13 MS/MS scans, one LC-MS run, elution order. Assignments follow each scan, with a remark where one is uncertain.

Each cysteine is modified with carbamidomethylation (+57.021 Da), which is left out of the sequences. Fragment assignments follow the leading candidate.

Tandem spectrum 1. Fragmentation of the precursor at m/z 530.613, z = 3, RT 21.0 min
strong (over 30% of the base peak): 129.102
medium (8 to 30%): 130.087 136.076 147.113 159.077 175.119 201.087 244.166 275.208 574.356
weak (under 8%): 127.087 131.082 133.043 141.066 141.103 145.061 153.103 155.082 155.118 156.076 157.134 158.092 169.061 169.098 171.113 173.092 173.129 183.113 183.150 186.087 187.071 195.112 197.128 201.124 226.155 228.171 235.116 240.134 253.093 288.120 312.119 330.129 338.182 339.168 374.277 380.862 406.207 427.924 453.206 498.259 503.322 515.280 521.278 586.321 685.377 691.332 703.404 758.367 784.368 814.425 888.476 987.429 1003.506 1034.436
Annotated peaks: 129.10 -> y1-H2O+, 130.09 -> y1-NH3+, 147.11 -> y1+, 228.17 -> b2+, 275.21 -> y2+, 288.12 -> SAE internal, 312.12 -> EAE-H2O internal, 330.13 -> EAE internal, 374.28 -> y3+, 498.26 -> b5-NH3+, 503.32 -> y4+, 515.28 -> b5+, 574.36 -> y5+, 586.32 -> b6+, 685.38 -> y6-H2O+, 703.40 -> y6+, 758.37 -> b8+, 814.43 -> y7-NH3+, 888.48 -> y8+, 1003.51 -> y9+
ID: KVSAEADGQEAEVKK picked at isotope +1 - 99%
PTMs: none | Observed mass: 1588.817 Da (M+1 peak) | Residues the ladder does not order: K1-V2, S3-E5

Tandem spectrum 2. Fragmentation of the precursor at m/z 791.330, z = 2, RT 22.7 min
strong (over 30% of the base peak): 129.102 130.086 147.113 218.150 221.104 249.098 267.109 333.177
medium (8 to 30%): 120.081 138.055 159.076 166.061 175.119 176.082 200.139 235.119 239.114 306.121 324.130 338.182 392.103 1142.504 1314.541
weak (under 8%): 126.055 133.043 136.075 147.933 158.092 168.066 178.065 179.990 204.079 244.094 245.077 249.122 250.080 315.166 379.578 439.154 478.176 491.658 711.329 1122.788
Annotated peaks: 120.08 -> imm. F, 129.10 -> y1-H2O+, 130.09 -> y1-NH3+, 147.11 -> y1+, 159.08 -> AS internal, 200.14 -> y2-H2O+, 218.15 -> y2+, 239.11 -> a2+, 244.09 -> N(+0.98)GA internal, 249.10 -> b2-H2O+, 267.11 -> b2+, 306.12 -> b3-H2O+, 315.17 -> y3-H2O+, 324.13 -> b3+, 333.18 -> y3+, 439.15 -> b4+, 711.33 -> y7+, 1142.50 -> y12+, 1314.54 -> y14+
ID: EHGN(+0.98)GASDTGSSFDAK picked at isotope +1 - 90%
PTMs: deamidation on N4 | Observed mass: 1580.645 Da (M+1 peak) | Residues the ladder does not order: E1-H2, G5-T9, G10-F13

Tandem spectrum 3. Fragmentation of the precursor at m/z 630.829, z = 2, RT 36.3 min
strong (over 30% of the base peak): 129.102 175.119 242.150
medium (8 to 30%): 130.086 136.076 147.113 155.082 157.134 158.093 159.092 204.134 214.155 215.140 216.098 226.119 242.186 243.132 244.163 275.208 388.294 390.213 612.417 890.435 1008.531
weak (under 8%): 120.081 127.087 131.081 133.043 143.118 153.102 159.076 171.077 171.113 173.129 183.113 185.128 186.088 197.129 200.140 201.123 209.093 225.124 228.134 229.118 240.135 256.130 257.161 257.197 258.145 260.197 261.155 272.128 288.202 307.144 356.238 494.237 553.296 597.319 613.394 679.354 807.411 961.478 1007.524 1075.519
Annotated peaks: no ion series assigned
ID: none found
Observed mass: 1259.643 Da

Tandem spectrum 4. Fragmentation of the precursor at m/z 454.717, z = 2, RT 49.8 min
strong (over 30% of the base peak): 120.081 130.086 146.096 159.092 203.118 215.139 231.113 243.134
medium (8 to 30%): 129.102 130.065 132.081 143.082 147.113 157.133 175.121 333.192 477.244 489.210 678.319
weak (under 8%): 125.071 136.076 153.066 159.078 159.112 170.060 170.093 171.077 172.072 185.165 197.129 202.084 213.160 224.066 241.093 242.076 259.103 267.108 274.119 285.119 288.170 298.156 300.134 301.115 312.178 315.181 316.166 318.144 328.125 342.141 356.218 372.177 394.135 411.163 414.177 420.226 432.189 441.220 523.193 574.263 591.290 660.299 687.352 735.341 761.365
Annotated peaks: 120.08 -> imm. F, 129.10 -> y1-H2O+, 130.09 -> y1-NH3+, 146.10 -> a1+, 147.11 -> y1+, 159.09 -> imm. W, 172.07 -> NG internal, 202.08 -> SN internal, 203.12 -> a2+, 231.11 -> b2+, 241.09 -> GSN-H2O internal, 259.10 -> GSN internal, 274.12 -> SW internal, 300.13 -> b3-H2O+, 315.18 -> y2-H2O+, 316.17 -> y2-NH3+, 318.14 -> b3+, 333.19 -> y2+, 414.18 -> b4-H2O+, 420.23 -> y3+, 432.19 -> b4+, 477.24 -> y4+, 489.21 -> b5+, 574.26 -> y5-NH3+, 591.29 -> y5+, 678.32 -> y6+, 735.34 -> y7+
ID: (+26.02)-FGSNGSWK - 90%
PTMs: an acetaldehyde adduct on the N-terminus | Observed mass: 907.419 Da | Residues the ladder does not order: none

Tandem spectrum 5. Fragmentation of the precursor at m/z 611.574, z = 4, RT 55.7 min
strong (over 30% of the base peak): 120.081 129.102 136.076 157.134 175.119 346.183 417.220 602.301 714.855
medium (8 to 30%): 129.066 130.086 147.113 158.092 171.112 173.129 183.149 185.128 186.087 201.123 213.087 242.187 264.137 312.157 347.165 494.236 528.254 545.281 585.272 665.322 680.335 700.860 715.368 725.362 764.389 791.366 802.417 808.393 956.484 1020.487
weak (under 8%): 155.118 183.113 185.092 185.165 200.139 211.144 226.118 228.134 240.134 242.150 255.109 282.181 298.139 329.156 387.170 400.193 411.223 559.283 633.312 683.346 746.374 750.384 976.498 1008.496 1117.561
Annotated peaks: 158.09 -> y1-NH3+, 175.12 -> y1+, 242.19 -> b2+, 312.16 -> PDV internal, 329.16 -> y3-NH3+, 346.18 -> y3+, 400.19 -> y4-NH3+, 411.22 -> PDVV internal, 417.22 -> y4+, 528.25 -> y5-NH3+, 545.28 -> y5+, 559.28 -> b9++, 585.27 -> y6-NH3+, 602.30 -> y6+, 665.32 -> b11++, 714.86 -> b12++, 746.37 -> b6+, 764.39 -> b13++, 802.42 -> y8+, 1117.56 -> b9+
ID: IKDM(+15.99)IEKENPDVVLSIGQAGNR picked at isotope +1 - 98%
PTMs: oxidation on M4 | Observed mass: 2442.267 Da (M+1 peak) | Residues the ladder does not order: I1-K2, D3-E6, K7-N9, P10-D11, S15-I16, G20-N21

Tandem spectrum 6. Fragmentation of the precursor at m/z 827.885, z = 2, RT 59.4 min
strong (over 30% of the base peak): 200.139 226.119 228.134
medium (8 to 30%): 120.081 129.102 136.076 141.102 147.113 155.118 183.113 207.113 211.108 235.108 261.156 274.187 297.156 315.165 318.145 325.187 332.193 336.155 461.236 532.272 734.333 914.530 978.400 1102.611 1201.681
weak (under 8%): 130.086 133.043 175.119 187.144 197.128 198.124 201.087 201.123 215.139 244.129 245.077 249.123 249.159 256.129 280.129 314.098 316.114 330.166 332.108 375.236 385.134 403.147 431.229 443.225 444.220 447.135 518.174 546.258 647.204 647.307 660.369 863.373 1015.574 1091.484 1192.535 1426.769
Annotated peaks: 120.08 -> imm. F, 129.10 -> y1-H2O+, 130.09 -> y1-NH3+, 147.11 -> y1+, 183.11 -> IS-H2O internal, 187.14 -> TI-CO internal, 197.13 -> TI-H2O internal, 200.14 -> a2+, 201.09 -> AE internal, 201.12 -> IS internal, 207.11 -> SF-CO internal, 211.11 -> b2-NH3+, 215.14 -> TI internal, 228.13 -> b2+, 235.11 -> SF internal, 244.13 -> y2-NH3+, 245.08 -> DE internal, 249.12 -> FT internal, 261.16 -> y2+, 297.16 -> b3-H2O+, 314.10 -> DES-H2O internal, 315.17 -> b3+, 316.11 -> DAE internal, 318.15 -> SFT-H2O internal, 330.17 -> TID internal, 332.11 -> DES internal, 332.19 -> y3+, 336.16 -> SFT internal, 403.15 -> ESDA internal, 443.23 -> y4-H2O+, 444.22 -> b4-H2O+, 447.14 -> DESD internal, 461.24 -> y4+, 532.27 -> y5+, 546.26 -> b5-NH3+, 734.33 -> y7+, 863.37 -> y8+, 978.40 -> y9+, 1091.48 -> y10+, 1192.54 -> y11+
ID: NISFTIDESDAEANK picked at isotope +1 - 99%
PTMs: none | Observed mass: 1653.755 Da (M+1 peak) | Residues the ladder does not order: N1-I2, S9-D10

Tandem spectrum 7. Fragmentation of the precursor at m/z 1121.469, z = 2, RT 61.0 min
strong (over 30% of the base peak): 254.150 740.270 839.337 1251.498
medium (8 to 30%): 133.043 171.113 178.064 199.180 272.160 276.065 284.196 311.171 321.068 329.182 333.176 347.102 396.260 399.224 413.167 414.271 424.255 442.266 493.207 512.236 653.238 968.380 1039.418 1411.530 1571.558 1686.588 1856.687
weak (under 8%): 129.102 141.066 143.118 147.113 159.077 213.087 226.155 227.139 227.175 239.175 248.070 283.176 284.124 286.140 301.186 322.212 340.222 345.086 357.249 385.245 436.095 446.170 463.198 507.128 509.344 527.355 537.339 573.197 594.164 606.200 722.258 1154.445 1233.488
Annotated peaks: 129.10 -> y1-H2O+, 133.04 -> imm. C(cam), 141.07 -> b2-H2O+, 143.12 -> IG-CO internal, 147.11 -> y1+, 159.08 -> b2+, 171.11 -> IG internal, 199.18 -> II-CO internal, 213.09 -> PD internal, 227.18 -> II internal, 248.07 -> SC internal, 254.15 -> b3-H2O+, 272.16 -> b3+, 276.07 -> DC internal, 284.12 -> PDA internal, 284.20 -> IIG internal, 286.14 -> GID internal, 321.07 -> CC internal, 333.18 -> y3+, 347.10 -> CGE internal, 357.25 -> a4+, 385.25 -> b4+, 399.22 -> IGID internal, 413.17 -> PDAE internal, 414.27 -> a5+, 424.26 -> b5-H2O+, 436.10 -> DCC internal, 442.27 -> b5+, 446.17 -> GIDC internal, 493.21 -> y4+, 512.24 -> PDAEV internal, 537.34 -> b6-H2O+, 653.24 -> y5+, 722.26 -> y6-H2O+, 740.27 -> y6+, 839.34 -> y7+, 968.38 -> y8+, 1039.42 -> y9+, 1154.45 -> y10+, 1233.49 -> y11-H2O+, 1251.50 -> y11+, 1411.53 -> y12+, 1571.56 -> y13+, 1686.59 -> y14+, 1856.69 -> y16+
ID: GTIIGIDCCPDAEVSCCGEK picked at isotope +1 - 99%
PTMs: only the fixed ones | Observed mass: 2240.923 Da (M+1 peak) | Residues the ladder does not order: G1-T2, G18-E19

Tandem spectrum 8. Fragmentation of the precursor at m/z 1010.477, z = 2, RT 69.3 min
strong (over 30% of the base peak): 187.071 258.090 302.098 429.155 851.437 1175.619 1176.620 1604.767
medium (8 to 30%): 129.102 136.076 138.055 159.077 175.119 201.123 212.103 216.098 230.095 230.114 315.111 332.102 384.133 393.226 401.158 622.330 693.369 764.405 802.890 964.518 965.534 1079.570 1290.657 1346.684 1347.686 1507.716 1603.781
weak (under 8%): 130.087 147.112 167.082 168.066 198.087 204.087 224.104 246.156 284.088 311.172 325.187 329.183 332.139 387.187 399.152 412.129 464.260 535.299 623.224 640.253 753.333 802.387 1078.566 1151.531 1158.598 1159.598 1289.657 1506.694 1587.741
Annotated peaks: 159.08 -> a2+, 175.12 -> y1+, 187.07 -> b2+, 201.12 -> IS internal, 212.10 -> NP internal, 230.10 -> PC-CO internal, 230.11 -> SAA internal, 246.16 -> y2+, 258.09 -> PC internal, 284.09 -> b3-H2O+, 302.10 -> b3+, 315.11 -> PCG internal, 325.19 -> PNI internal, 332.10 -> CGN internal, 393.23 -> y3+, 429.16 -> PCGN internal, 464.26 -> y4+, 535.30 -> y5+, 622.33 -> y6+, 640.25 -> PCGNPN internal, 693.37 -> y7+, 764.41 -> y8+, 802.39 -> y16++, 802.89 -> y16++ isotope, 851.44 -> y9+, 964.52 -> y10+, 1078.57 -> y11+, 1079.57 -> y11+ isotope, 1158.60 -> y12-NH3+, 1159.60 -> y12-NH3+ isotope, 1175.62 -> y12+, 1176.62 -> y12+ isotope, 1289.66 -> y13+, 1290.66 -> y13+ isotope, 1346.68 -> y14+, 1347.69 -> y14+ isotope, 1603.78 -> y16+
ID: DADIPCGNPNISAASAAFAR picked at isotope +2 - 99%
PTMs: only the fixed ones | Observed mass: 2018.939 Da (M+2 peak) | Residues the ladder does not order: D1-A2, P5-C6

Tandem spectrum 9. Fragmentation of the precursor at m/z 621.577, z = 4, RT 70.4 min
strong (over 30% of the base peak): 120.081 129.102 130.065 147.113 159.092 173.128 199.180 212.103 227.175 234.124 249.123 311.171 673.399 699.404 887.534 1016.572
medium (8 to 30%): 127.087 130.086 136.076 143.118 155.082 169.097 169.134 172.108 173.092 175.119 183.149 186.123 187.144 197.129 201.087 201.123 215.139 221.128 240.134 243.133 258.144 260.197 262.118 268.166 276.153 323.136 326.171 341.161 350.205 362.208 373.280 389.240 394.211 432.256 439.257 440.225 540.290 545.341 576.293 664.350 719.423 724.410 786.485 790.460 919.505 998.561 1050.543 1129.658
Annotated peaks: 120.08 -> imm. F, 129.10 -> y1-H2O+, 130.09 -> y1-NH3+, 147.11 -> y1+, 159.09 -> imm. W, 234.12 -> a2+, 258.14 -> y2-H2O+, 262.12 -> b2+, 276.15 -> y2+, 311.17 -> PNV internal, 341.16 -> PGW internal, 350.21 -> y6++, 389.24 -> y3+, 576.29 -> b4+, 699.40 -> y6+
ID: NFKWDKPVPGWVAEEPNVIEK picked at isotope +1 - 90%
PTMs: none | Observed mass: 2482.279 Da (M+1 peak) | Residues the ladder does not order: N1-F2, K3-W4, D5-E15, P16-V18

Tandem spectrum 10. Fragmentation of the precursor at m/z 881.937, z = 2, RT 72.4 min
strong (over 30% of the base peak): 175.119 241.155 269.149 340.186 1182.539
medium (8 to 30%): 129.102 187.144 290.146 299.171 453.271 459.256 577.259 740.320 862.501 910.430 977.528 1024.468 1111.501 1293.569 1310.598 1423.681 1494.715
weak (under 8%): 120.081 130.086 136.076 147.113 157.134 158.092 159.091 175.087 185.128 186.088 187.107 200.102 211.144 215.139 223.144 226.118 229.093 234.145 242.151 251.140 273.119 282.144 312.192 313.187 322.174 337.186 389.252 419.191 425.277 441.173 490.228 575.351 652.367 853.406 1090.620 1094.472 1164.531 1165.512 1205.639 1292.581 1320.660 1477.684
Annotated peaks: 136.08 -> imm. Y, 157.13 -> LA-CO internal, 158.09 -> y1-NH3+, 175.12 -> y1+, 185.13 -> LA internal, 200.10 -> QA internal, 241.16 -> a2+, 242.15 -> IQ internal, 251.14 -> b2-H2O+, 269.15 -> b2+, 273.12 -> y2-NH3+, 290.15 -> y2+, 312.19 -> a3+, 313.19 -> AIQ internal, 322.17 -> b3-H2O+, 340.19 -> b3+, 419.19 -> y3+, 425.28 -> a4+, 453.27 -> b4+, 490.23 -> y4+, 577.26 -> y5+, 652.37 -> b6+, 740.32 -> y6+, 853.41 -> y7+, 910.43 -> y8+, 1024.47 -> y9+, 1094.47 -> y10-NH3+, 1111.50 -> y10+, 1164.53 -> y11-H2O+, 1165.51 -> y11-NH3+, 1182.54 -> y11+, 1292.58 -> y12-H2O+, 1293.57 -> y12-NH3+, 1310.60 -> y12+, 1423.68 -> y13+, 1477.68 -> y14-NH3+, 1494.72 -> y14+
ID: (+26.02)-ELAIQASNGIYSAEDR - 90%
PTMs: an acetaldehyde adduct on the N-terminus | Observed mass: 1761.859 Da | Residues the ladder does not order: E1-L2

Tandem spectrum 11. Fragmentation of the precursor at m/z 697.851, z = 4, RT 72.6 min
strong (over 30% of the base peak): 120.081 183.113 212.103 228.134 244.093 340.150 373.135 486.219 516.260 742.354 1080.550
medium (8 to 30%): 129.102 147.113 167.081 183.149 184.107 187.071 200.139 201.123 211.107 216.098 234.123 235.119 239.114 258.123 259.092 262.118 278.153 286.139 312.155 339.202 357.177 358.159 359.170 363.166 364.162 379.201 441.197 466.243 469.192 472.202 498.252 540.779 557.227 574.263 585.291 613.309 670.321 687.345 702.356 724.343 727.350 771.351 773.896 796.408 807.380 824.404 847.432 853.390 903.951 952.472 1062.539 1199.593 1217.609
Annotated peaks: 120.08 -> imm. F, 129.10 -> y1-H2O+, 147.11 -> y1+, 184.11 -> PN-CO internal, 187.07 -> AD internal, 200.14 -> a2+, 211.11 -> b2-NH3+, 212.10 -> PN internal, 216.10 -> TN internal, 228.13 -> b2+, 234.12 -> NF-CO internal, 235.12 -> HP internal, 239.11 -> HT internal, 244.09 -> NE internal, 259.09 -> EE internal, 262.12 -> NF internal, 278.15 -> y2+, 286.14 -> VAD internal, 339.20 -> PLQ internal, 340.15 -> b3-NH3+, 357.18 -> b3+, 358.16 -> EEV internal, 359.17 -> PNF internal, 363.17 -> y6-NH3++, 364.16 -> PEH internal, 373.14 -> NEE internal, 379.20 -> y3+, 466.24 -> TNIH internal, 469.19 -> b4-NH3+, 472.20 -> NEEV internal, 486.22 -> b4+, 498.25 -> y4-H2O+, 516.26 -> y4+, 540.78 -> y9++, 574.26 -> PNFTN internal, 585.29 -> b5+, 687.35 -> PNFTNI internal, 702.36 -> PLQPEH internal, 724.34 -> y6-H2O+, 742.35 -> y6+, 771.35 -> b7+, 853.39 -> y7-NH3+, 903.95 -> y15++, 952.47 -> y16++, 1062.54 -> y9-H2O+, 1080.55 -> y9+, 1199.59 -> y10-H2O+, 1217.61 -> y10+
ID: LNEEVADLPNFTNIHPLQPEHTMK picked at isotope +1 - 99%
PTMs: none | Observed mass: 2787.375 Da (M+1 peak) | Residues the ladder does not order: L1-N2, A6-D7, N10-I14, P16-Q18, P19-E20

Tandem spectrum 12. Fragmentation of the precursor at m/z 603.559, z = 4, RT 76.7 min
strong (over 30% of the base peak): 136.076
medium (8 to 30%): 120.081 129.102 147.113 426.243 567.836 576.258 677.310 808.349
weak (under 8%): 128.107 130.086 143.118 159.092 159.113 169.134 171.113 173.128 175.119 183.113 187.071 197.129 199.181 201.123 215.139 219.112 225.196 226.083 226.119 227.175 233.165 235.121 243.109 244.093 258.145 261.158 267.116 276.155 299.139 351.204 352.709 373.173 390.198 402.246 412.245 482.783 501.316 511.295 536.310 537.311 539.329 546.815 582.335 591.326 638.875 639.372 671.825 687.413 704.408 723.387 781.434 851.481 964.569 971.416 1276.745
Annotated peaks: 120.08 -> imm. F, 129.10 -> y1-H2O+, 130.09 -> y1-NH3+, 136.08 -> imm. Y, 143.12 -> LG-CO internal, 147.11 -> y1+, 171.11 -> LG internal, 187.07 -> GE internal, 199.18 -> LL-CO internal, 226.08 -> EN-H2O internal, 227.18 -> LL internal, 233.17 -> LF-CO internal, 244.09 -> EN internal, 258.15 -> y2-H2O+, 261.16 -> LF internal, 276.16 -> y2+, 352.71 -> b6++, 373.17 -> y3-NH3+, 390.20 -> y3+, 426.24 -> b7++, 482.78 -> b8++, 539.33 -> b9++, 567.84 -> b10++, 576.26 -> y5+, 591.33 -> b5+, 638.88 -> b12++, 639.37 -> b12++ isotope, 677.31 -> y6+, 704.41 -> b6+, 723.39 -> PIDHLF internal, 808.35 -> y7+, 851.48 -> b7+, 964.57 -> b8+, 971.42 -> y8+, 1276.75 -> b12+
ID: KPIDHLFLLGAAYYMTGENEK picked at isotope +1 - 99%
PTMs: none | Observed mass: 2410.207 Da (M+1 peak) | Residues the ladder does not order: K1-H5, G17-E18

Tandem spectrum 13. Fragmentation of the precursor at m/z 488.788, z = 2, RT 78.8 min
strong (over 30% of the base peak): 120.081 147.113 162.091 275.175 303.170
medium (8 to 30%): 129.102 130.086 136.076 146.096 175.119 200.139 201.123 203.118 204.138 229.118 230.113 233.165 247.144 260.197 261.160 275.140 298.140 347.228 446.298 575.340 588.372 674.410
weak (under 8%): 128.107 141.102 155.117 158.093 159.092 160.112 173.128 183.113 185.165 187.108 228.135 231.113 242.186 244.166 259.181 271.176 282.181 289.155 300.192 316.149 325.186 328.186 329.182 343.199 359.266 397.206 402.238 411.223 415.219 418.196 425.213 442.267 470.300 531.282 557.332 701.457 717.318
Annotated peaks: 129.10 -> y1-H2O+, 130.09 -> y1-NH3+, 136.08 -> imm. Y, 147.11 -> y1+, 242.19 -> y2-H2O+, 260.20 -> y2+, 275.18 -> a2+, 282.18 -> VSL-H2O internal, 298.14 -> EVS-H2O internal, 300.19 -> VSL internal, 303.17 -> b2+, 316.15 -> EVS internal, 328.19 -> VEV internal, 347.23 -> y3+, 402.24 -> b3+, 415.22 -> VEVS internal, 446.30 -> y4+, 531.28 -> b4+, 557.33 -> y5-H2O+, 575.34 -> y5+, 674.41 -> y6+
ID: (+26.02)-LYVEVSLK - 90%
PTMs: an acetaldehyde adduct on the N-terminus | Observed mass: 975.561 Da | Residues the ladder does not order: L1-Y2

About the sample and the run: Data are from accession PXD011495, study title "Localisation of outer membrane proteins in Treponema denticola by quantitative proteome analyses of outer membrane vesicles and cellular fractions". The sample derives from Treponema denticola ATCC 35405. Experimental condition: strain: ATCC 35405. Enzymatic digestion was performed using trypsin. Data acquired on Q Exactive.